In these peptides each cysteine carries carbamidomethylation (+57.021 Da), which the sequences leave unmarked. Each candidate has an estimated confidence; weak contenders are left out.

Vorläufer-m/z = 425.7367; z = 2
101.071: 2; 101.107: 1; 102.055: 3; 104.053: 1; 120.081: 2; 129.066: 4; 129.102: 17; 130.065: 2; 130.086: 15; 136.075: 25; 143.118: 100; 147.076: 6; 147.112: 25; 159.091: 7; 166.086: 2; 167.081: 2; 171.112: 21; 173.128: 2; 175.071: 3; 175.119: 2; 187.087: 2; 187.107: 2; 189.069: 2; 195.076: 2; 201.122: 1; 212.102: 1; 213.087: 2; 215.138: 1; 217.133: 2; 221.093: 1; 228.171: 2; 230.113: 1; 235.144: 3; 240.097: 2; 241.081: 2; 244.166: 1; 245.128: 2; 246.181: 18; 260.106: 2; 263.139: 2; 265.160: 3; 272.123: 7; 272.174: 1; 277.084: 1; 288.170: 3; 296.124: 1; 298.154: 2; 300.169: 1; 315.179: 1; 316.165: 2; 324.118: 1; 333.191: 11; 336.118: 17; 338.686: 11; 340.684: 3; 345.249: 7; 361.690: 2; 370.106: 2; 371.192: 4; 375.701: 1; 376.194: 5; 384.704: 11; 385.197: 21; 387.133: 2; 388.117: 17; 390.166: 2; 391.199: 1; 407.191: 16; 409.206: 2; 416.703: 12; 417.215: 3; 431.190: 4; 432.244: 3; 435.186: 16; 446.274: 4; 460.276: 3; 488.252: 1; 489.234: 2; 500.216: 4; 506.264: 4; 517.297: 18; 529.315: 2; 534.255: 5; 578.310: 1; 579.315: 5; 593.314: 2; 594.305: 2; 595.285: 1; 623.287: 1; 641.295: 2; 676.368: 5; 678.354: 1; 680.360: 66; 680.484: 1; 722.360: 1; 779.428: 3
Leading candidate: AVYGDVVK (almost certain, 99%)
Modified residues: none
Elemental formula: C39H63N9O12
Theoretical neutral mass: 849.4596 Da
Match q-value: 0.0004
Protein match: valine--tRNA ligase (AXG93_723s1110, A0A176VBH3)
Position in protein: 559-566
Taxon: Marchantia polymorpha
Precursor neutral mass: 849.459 Da
Peaks accounted for: 147.112 = y1 +K, 246.181 = y2 +V, 345.249 = y3 +V, 460.276 = y4 +D, 517.297 = y5 +G, 680.360 = y6 +Y, 340.684 = y6++, 779.428 = y7 +V, 171.112 = b2 +AV, 391.199 = b4 +YG, 129.102 = y1-H2O, 130.086 = y1-NH3, 228.171 = y2-H2O, 316.165 = b3-H2O, 143.118 = a2, 221.093 = int. YG, 235.144 = int. VY-CO, 263.139 = int. VY, 336.118 = int. YGD, 371.192 = int. GDVV, 435.186 = int. VYGD, 101.107 = immonium K, 136.075 = immonium Y
Looks chimeric with: SSPFGEVK/2 at m/z 425.72, with 175.071 = b2, 272.123 = b3, 432.244 = y4, 579.315 = y5, 676.368 = y6

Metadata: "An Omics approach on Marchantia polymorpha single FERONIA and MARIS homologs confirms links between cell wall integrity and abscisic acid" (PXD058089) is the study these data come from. The biological material was derived from Marchantia polymorpha. Experimental condition: run type: fraction series; material: thallus with rhizoids; pooled conditions: Tak-1, Tak-2, Mpfer-1, Mpmri-1; extract: strong cation exchange fractionation; fraction: SCX fraction 5. enzyme=trypsin. The measurements used Q Exactive Plus as the mass spectrometer and HCD for fragmentation.